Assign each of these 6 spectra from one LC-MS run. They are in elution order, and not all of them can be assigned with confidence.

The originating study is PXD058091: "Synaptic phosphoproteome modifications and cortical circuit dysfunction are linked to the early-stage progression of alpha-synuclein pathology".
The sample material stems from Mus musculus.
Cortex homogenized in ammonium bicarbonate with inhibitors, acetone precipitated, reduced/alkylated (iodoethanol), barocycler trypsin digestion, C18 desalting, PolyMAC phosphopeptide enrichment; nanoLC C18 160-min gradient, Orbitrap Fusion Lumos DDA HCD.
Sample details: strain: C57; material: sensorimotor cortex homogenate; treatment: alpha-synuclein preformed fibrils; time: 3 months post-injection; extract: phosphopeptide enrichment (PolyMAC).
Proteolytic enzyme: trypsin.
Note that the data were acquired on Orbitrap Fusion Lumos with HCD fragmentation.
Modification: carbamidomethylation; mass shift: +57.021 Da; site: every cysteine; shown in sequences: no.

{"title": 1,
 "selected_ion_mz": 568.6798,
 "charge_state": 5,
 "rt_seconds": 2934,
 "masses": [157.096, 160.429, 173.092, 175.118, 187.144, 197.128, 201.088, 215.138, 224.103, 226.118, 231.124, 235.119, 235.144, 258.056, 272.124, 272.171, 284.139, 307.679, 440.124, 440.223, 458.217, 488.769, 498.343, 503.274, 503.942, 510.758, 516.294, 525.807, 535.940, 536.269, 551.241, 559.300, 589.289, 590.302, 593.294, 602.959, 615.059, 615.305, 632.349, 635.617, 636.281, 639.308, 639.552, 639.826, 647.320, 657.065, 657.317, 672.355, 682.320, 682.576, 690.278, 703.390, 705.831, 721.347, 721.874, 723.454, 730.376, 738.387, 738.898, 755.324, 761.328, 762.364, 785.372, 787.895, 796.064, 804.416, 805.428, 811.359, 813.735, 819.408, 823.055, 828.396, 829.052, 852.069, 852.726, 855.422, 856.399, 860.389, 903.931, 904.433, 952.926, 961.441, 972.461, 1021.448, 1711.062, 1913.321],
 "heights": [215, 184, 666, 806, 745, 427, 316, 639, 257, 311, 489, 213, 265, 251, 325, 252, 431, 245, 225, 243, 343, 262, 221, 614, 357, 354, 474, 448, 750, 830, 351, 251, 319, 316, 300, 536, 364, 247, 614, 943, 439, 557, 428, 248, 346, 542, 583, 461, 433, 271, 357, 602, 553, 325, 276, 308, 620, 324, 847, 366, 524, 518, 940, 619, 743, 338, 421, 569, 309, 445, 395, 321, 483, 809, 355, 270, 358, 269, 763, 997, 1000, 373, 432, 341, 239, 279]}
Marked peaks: 175.118 is y1; 187.144 is a2; 197.128 is b2-H2O; 215.138 is b2; 272.124 is AAE internal; 635.617 is y15 3+; 690.278 is y5; 705.831 is y12-H3PO4 2+; 761.328 is y6; 762.364 is y13-H3PO4 2+; 785.372 is y19 3+; 811.359 is y13 2+; 828.396 is y20 3+; 852.069 is y21 3+; 855.422 is y14-H3PO4 2+; 860.389 is y7; 903.931 is y15-H3PO4 2+; 904.433 is y15-H3PO4 2+ isotope; 952.926 is y15 2+; 961.441 is y8; 972.461 is y16-H3PO4 2+; 1021.448 is y16 2+
Suggested sequence: ITAAEALKHPWISHRS[+79.9663]TVASCMHR, probability 55%; else ITAAEALKHPWIS[+79.9663]HRSTVASCMHR, probability 25%; else ITAAEALKHPWISHRST[+79.9663]VASCMHR, probability 20%

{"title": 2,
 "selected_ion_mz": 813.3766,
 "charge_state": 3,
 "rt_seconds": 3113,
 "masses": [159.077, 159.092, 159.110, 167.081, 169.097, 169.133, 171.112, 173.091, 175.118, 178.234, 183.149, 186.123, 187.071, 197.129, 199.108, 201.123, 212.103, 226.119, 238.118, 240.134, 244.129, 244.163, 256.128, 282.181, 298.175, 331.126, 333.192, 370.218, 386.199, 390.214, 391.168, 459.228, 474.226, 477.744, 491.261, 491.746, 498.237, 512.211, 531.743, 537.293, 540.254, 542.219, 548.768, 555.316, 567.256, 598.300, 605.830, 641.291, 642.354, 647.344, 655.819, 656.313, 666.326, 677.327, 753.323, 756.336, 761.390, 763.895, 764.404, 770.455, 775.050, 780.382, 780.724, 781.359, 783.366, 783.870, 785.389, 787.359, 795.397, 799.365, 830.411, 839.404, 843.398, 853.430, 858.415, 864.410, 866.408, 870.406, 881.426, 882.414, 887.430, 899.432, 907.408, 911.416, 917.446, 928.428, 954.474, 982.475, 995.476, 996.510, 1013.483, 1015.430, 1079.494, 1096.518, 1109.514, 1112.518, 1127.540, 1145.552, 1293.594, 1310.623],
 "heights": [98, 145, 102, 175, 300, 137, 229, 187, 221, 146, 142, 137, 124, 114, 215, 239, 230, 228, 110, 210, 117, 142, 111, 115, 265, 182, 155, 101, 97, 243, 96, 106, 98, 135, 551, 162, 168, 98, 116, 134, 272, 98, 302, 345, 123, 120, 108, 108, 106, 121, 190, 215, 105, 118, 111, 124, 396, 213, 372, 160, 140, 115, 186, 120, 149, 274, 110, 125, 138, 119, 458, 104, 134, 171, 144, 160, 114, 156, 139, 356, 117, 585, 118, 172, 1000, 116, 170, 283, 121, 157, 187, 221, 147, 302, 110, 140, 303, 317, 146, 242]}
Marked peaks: 159.077 is TG internal; 159.092 is imm. W; 169.133 is PV-CO internal; 171.112 is a2; 197.129 is PV internal; 199.108 is b2; 201.123 is IS internal; 212.103 is PN internal; 298.175 is b3; 331.126 is NSE internal; 333.192 is y2; 390.214 is y3; 459.228 is y10-H3PO4 2+; 491.261 is y4; 491.746 is b9 2+; 540.254 is b10-NH3 2+; 542.219 is PNSEN internal; 548.768 is b10 2+; 555.316 is b5; 598.300 is b11 2+; 641.291 is PNSENV internal; 647.344 is y6; 655.819 is b12 2+; 761.390 is y8; 780.724 is p-H3PO4 3+; 830.411 is y9-H3PO4; 853.430 is b8; 917.446 is y10-H3PO4; 982.475 is b9; 1015.430 is y10; 1079.494 is b10-NH3; 1096.518 is b10; 1145.552 is y12-H3PO4; 1293.594 is b12-NH3; 1310.623 is b12
Suggested sequence: TPVKEPNSENVDISS[+79.9663]GGGVTGWK, probability 95%

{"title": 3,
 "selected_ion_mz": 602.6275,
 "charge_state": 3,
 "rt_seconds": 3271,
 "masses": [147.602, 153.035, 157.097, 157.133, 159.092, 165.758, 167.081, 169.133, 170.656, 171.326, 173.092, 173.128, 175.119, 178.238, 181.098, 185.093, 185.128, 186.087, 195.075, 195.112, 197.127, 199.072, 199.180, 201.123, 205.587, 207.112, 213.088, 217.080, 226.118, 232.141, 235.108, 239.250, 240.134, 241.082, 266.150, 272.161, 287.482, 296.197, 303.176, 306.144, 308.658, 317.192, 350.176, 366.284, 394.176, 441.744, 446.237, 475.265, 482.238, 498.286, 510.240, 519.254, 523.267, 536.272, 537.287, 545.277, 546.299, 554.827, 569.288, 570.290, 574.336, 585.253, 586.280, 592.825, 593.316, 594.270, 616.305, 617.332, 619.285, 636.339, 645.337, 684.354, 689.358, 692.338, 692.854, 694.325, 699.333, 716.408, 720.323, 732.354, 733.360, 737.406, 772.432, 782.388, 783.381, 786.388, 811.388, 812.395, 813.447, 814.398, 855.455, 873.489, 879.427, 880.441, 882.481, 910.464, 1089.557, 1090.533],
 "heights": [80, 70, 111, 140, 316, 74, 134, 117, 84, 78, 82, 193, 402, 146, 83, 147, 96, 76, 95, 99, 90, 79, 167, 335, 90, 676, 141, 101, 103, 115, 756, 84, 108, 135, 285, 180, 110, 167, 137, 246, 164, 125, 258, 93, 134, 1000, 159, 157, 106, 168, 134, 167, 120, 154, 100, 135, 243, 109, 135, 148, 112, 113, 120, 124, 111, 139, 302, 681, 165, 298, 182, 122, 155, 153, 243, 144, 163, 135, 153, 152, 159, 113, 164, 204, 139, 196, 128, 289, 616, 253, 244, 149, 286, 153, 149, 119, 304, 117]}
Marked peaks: 175.119 is y1; 207.112 is a2; 232.141 is y2; 235.108 is b2; 272.161 is ALS internal; 306.144 is b3; 545.277 is y10-H3PO4 2+; 594.270 is y10 2+; 645.337 is y12-H3PO4 2+; 694.325 is y12 2+; 737.406 is y14-H3PO4 2+; 772.432 is y7-H3PO4; 783.381 is y6; 786.388 is y14 2+; 873.489 is y8-H3PO4; 1089.557 is y10-H3PO4
Suggested sequence: YAALSLSETSLT[+79.9663]EKGR, probability 75%; else YAALSLSETS[+79.9663]LTEKGR, probability 25%

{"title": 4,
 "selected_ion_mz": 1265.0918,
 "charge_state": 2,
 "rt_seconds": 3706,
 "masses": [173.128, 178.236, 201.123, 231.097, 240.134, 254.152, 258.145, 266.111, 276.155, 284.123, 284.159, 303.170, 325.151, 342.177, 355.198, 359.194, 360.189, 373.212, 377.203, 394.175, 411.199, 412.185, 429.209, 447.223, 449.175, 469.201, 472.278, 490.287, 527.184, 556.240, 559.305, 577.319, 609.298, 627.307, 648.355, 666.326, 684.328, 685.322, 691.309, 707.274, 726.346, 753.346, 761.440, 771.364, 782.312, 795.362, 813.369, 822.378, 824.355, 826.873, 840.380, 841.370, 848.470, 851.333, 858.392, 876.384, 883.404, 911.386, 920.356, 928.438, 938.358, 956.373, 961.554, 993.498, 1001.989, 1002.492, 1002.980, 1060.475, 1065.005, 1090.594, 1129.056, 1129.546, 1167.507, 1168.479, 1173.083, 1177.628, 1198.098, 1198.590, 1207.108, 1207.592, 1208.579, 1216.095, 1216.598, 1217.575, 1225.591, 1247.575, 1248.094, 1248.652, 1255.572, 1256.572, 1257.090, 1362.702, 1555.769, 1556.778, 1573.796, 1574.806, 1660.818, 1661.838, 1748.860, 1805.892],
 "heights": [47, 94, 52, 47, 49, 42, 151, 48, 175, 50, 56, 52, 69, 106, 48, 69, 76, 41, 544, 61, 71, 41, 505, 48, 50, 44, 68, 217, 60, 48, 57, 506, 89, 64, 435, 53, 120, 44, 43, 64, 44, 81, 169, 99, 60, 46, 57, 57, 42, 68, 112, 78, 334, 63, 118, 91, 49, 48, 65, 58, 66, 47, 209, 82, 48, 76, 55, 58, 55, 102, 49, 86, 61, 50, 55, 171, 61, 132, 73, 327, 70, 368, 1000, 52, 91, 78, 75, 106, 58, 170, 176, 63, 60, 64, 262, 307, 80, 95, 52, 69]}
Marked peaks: 173.128 is LS-CO internal; 201.123 is LS internal; 231.097 is TE internal; 258.145 is y2-H2O; 276.155 is y2; 303.170 is b3; 342.177 is b4-H2O; 359.194 is y3-H2O; 360.189 is b4; 377.203 is y3; 429.209 is b5-H3PO4; 472.278 is y4-H2O; 490.287 is y4; 527.184 is b5; 559.305 is y5-H2O; 577.319 is y5; 627.307 is b7-H3PO4; 648.355 is y6; 684.328 is b8-H3PO4; 707.274 is b7-H2O; 761.440 is y7; 771.364 is b9-H3PO4; 782.312 is b8; 848.470 is y8; 851.333 is b9-H2O; 858.392 is b10-H3PO4; 938.358 is b10-H2O; 956.373 is b10; 961.554 is y9; 993.498 is y20-NH3 2+; 1001.989 is y20 2+; 1002.492 is y20 2+ isotope; 1065.005 is y22-H3PO4 2+; 1090.594 is y10; 1129.056 is y23-H3PO4 2+; 1177.628 is y11; 1216.095 is p-H3PO4 2+; 1216.598 is p-H3PO4 2+ isotope; 1248.652 is y12; 1256.572 is p-NH3 2+; 1362.702 is y13; 1556.778 is y15-NH3; 1573.796 is y15; 1574.806 is y15 isotope; 1660.818 is y16
Suggested sequence: SSKGS[+79.9663]PTGSSPNNASELSLASLTEK, probability 95%
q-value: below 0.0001

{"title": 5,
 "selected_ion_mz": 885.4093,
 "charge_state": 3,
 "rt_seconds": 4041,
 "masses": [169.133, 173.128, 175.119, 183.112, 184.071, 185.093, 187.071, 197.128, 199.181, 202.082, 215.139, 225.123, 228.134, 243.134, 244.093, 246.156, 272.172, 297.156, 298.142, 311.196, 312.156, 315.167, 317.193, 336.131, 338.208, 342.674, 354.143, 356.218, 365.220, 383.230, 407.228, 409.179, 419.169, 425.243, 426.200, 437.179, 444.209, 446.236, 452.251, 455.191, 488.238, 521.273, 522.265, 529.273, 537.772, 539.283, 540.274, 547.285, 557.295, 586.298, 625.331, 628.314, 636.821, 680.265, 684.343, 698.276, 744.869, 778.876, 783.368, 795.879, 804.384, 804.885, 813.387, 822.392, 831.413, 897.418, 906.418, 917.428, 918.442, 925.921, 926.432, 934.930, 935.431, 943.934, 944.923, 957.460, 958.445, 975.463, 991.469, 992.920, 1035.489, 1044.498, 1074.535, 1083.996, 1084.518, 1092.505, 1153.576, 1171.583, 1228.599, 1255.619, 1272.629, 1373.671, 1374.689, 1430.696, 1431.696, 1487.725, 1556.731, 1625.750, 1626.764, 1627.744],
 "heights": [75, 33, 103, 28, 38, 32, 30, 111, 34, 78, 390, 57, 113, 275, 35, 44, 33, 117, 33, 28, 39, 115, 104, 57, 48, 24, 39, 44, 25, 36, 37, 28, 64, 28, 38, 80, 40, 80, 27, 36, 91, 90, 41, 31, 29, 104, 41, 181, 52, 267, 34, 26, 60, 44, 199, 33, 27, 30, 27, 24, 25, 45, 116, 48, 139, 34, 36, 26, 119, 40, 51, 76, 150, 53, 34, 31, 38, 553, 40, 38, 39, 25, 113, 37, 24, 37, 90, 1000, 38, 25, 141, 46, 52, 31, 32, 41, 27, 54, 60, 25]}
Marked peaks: 169.133 is PV-CO internal; 175.119 is y1; 184.071 is NS-H2O internal; 187.071 is GE internal; 197.128 is PV internal; 202.082 is NS internal; 215.139 is a2; 225.123 is b2-H2O; 228.134 is LN internal; 243.134 is b2; 244.093 is GGE internal; 246.156 is y2; 297.156 is LNS-H2O internal; 315.167 is LNS internal; 317.193 is y3; 338.208 is b3-H2O; 342.674 is y6 2+; 356.218 is b3; 446.236 is y4; 452.251 is b4-H2O; 488.238 is y9 2+; 529.273 is y5-H2O; 537.772 is y10 2+; 539.283 is b5-H2O; 547.285 is y5; 557.295 is b5; 586.298 is y11 2+; 628.314 is y12-NH3 2+; 636.821 is y12 2+; 684.343 is y6; 778.876 is y16-H3PO4 2+; 822.392 is y17-H3PO4 2+; 831.413 is y7; 918.442 is y8; 943.934 is y20-H3PO4 2+; 957.460 is y9-H2O; 958.445 is y9-NH3; 975.463 is y9; 992.920 is y20 2+; 1074.535 is y10; 1153.576 is y11-H2O; 1171.583 is y11; 1255.619 is y12-NH3; 1272.629 is y12; 1373.671 is y13; 1430.696 is y14; 1431.696 is y14 isotope; 1487.725 is y15; 1556.731 is y16-H3PO4
Suggested sequence: ELLNSLGGESS[+79.9663]GGTTPVGSFHTEAAR, probability 90%; else ELLNSLGGES[+79.9663]SGGTTPVGSFHTEAAR, probability 5%
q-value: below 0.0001

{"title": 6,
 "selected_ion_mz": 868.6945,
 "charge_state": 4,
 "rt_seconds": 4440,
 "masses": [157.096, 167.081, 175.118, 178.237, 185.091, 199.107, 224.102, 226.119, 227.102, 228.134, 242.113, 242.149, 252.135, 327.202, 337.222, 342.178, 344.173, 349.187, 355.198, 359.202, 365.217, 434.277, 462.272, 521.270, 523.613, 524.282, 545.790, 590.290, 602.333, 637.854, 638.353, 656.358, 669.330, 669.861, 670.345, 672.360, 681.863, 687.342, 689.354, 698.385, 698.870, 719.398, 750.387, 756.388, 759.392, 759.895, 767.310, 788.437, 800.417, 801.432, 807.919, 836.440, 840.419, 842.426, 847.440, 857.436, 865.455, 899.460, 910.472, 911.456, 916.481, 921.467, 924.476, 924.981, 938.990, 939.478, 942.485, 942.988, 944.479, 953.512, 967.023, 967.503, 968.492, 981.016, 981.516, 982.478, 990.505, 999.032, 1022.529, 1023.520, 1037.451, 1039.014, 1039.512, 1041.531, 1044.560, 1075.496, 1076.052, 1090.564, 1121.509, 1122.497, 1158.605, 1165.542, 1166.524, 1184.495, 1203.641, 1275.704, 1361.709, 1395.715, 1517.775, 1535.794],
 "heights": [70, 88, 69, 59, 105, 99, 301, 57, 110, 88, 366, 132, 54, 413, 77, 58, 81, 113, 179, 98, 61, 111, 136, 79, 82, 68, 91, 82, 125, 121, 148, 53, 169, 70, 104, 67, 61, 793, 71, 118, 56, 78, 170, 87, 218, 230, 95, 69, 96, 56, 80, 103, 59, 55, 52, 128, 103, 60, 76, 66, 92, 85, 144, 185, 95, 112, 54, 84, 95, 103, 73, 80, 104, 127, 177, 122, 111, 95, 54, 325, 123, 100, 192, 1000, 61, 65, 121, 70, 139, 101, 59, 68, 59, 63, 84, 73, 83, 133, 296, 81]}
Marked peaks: 157.096 is SP-CO internal; 167.081 is SP-H2O internal; 175.118 is y1; 185.091 is SP internal; 224.102 is PSG-H2O internal; 228.134 is LN internal; 242.113 is PSG internal; 252.135 is y5 2+; 342.178 is y3-NH3; 344.173 is y7 2+; 349.187 is PPPG internal; 355.198 is GLPS internal; 359.202 is y3; 365.217 is PPGL internal; 462.272 is PPPGL internal; 521.270 is y11 2+; 545.790 is b10 2+; 590.290 is y6; 602.333 is b11 2+; 637.854 is b12 2+; 638.353 is b12 2+ isotope; 669.330 is y7-H2O; 672.360 is b13-H2O 2+; 687.342 is y7; 689.354 is y15-H2O 2+; 698.385 is b6; 759.392 is b15-H3PO4 2+; 759.895 is b15-H3PO4 2+ isotope; 800.417 is y8; 807.919 is b16-H3PO4 2+; 840.419 is y26 3+; 857.436 is y9; 944.479 is y10; 953.512 is b9; 982.478 is b19 2+; 990.505 is b30 3+; 1023.520 is y11-H2O; 1039.014 is b20 2+; 1039.512 is b20 2+ isotope; 1041.531 is y11; 1090.564 is b10; 1203.641 is b11; 1361.709 is b13; 1395.715 is y15; 1517.775 is b15-H3PO4
Suggested sequence: RLNNLSPASHLASSS[+79.9663]PPPGLPSGLPSGLPSGSPSR, probability 40%; else RLNNLSPASHLAS[+79.9663]SSPPPGLPSGLPSGLPSGSPSR, probability 35%; else RLNNLSPASHLASS[+79.9663]SPPPGLPSGLPSGLPSGSPSR, probability 15%